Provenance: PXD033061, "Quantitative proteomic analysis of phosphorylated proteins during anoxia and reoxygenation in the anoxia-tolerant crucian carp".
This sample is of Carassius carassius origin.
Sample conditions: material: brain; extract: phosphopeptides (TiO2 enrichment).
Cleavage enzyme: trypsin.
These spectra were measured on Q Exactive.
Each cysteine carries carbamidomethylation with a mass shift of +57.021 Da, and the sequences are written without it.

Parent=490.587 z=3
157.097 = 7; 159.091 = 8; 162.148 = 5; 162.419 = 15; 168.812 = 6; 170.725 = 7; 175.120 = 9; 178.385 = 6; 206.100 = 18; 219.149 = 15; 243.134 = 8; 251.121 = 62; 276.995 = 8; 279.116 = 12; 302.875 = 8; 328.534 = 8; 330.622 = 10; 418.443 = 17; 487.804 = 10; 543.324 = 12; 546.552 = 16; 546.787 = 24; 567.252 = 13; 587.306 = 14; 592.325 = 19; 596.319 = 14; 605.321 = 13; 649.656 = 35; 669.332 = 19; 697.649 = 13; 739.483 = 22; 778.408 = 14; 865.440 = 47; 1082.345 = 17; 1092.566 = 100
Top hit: MFVGGLSWDTTKK
Probability: 90%
Not ruled out: nothing close
Modified residues: none | Elemental formula: C67H104N16O19S | Monoisotopic mass: 1468.7384 Da | Share of listed intensity explained: 49% | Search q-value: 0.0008 | Protein: Heterogeneous nuclear ribonucleoprotein D0-like isoform X1 (LOC113054014, A0A6P6KRY4) | Position in protein: 50-62 | Order not shown by the fragments: M1-F2, G4-L6, D9-K13
Peak identities: int. VG = 157.10, immonium W = 159.09, a2 = 251.12, b2 = 279.12, y10++ = 546.79, y5 = 592.33, y11++ = 596.32, y6 = 778.41, y7 = 865.44, y10 = 1092.57